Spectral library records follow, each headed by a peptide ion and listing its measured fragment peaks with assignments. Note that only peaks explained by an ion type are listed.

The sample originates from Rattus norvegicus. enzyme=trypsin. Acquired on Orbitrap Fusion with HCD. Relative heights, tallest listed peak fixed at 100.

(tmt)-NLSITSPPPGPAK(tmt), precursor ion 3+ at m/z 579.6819
155.081 6 PG internal
195.113 5 PP internal
230.170 100 whole tag
252.134 5 PPG internal
272.686 27 y3^2+
344.213 26 b1
349.187 4 PPPG internal
349.724 26 y5^2+
376.276 57 y1
398.250 69 y6^2+
429.303 11 a2
446.777 7 y7^2+
447.313 20 y2
457.297 36 b2
516.335 9 a3
526.319 26 b3-H2O
544.329 83 b3
544.365 34 y3
601.387 66 y4
629.419 9 a4
639.403 8 b4-H2O
657.414 27 b4
698.440 90 y5
730.465 5 a5
740.451 20 b5-H2O
758.461 19 b5
795.493 22 y6
817.497 7 a6
827.482 26 b6-H2O
845.493 15 b6
Confidence: 99%

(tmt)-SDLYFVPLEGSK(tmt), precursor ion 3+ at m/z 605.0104
120.081 52 imm F
136.076 19 imm Y
183.149 49 PL-CO internal
211.144 16 PL internal
215.139 4 LE-CO internal
230.170 62 whole tag
232.157 2 y2^2+
243.134 3 LE internal
317.202 3 b1
340.186 7 PLE internal
376.276 35 y1
430.259 4 y6^2+
432.229 55 b2
463.308 15 y2
502.321 2 y3-H2O
517.318 6 a3
520.329 61 y3
545.314 62 b3
631.362 12 y4-H2O
649.372 54 y4
680.382 23 a4
708.377 100 b4
762.456 24 y5
827.450 29 a5
855.444 58 b5
859.508 30 y6
926.517 4 a6
954.513 12 b6
Confidence: 99%

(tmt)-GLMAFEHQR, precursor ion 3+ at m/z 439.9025
120.081 65 imm F
158.092 4 y1-NH3
175.119 23 y1
220.622 11 y3^2+
230.170 39 whole tag
249.098 16 EH-H2O internal
259.197 5 a1
266.125 9 HQ internal
267.109 10 EH internal
276.138 3 y4-H2O^2+
285.167 2 y2-H2O
286.151 14 y2-NH3
287.192 39 b1
303.178 21 y2
372.281 46 a2
377.158 5 EHQ-H2O internal
395.168 4 EHQ internal
400.276 100 b2
414.178 4 FEH internal
423.210 9 y3-NH3
485.214 2 AFEH internal
503.322 19 a3
531.317 79 b3
542.236 2 FEHQ internal
551.269 10 y4-H2O
552.253 2 y4-NH3
569.279 21 y4
574.359 15 a4
602.354 40 b4
699.321 2 y5-NH3
716.347 14 y5
721.422 7 a5
749.422 5 b5
770.358 2 y6-NH3
787.384 9 y6
878.463 2 b6
Confidence: 99%

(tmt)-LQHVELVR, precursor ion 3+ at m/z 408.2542
157.108 1 y1-H2O
158.092 14 y1-NH3
175.119 44 y1
185.165 10 LV-CO internal
201.123 9 VE-CO internal
209.140 6 HV-CO internal
213.160 4 LV internal
215.139 20 EL-CO internal
225.123 4 EL-H2O internal
229.118 19 VE internal
230.170 69 whole tag
237.134 3 HV internal
243.134 9 EL internal
257.161 23 y2-NH3
274.187 7 y2
296.177 2 b3-NH3^2+
304.690 11 b3^2+
315.259 34 a1
324.192 2 VEL-H2O internal
342.202 8 VEL internal
343.254 82 b1
354.224 2 b4^2+
370.245 6 y3-NH3
376.725 2 y6^2+
387.272 22 y3
418.745 3 b5^2+
443.318 25 a2
454.286 1 b2-NH3
471.313 100 b2
479.261 1 HVEL internal
498.303 11 y4-H2O
499.286 2 y4-NH3
516.314 41 y4
580.377 14 a3
591.345 3 b3-NH3
608.372 15 b3
615.382 25 y5
752.440 3 y6
Confidence: 99%